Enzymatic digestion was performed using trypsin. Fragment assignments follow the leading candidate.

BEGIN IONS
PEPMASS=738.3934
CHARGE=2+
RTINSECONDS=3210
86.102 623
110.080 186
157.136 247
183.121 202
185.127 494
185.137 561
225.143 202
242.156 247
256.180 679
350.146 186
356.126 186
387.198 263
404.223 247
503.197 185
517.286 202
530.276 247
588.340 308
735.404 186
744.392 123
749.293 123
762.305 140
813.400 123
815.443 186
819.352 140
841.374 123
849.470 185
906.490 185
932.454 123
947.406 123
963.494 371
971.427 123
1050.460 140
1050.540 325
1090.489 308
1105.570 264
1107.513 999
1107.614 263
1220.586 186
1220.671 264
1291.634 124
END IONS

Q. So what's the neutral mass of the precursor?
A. Evaluating 2 × (m/z − 1.00728) gives 1474.772 Da.

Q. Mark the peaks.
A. 157.136 = a_2, 185.127 = b_2, 387.198 = y_4-NH3, 404.223 = y_4, 517.286 = y_5, 588.340 = y_6, 735.404 = y_7, 849.470 = y_8, 906.490 = y_9, 963.494 = y_10, 1050.540 = y_11, 1090.489 = y_12-NH3, 1107.513 = y_12, 1220.671 = y_13, 1291.634 = y_14

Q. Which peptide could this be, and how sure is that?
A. IAAIGSGGNFALSAAR
How sure: very strong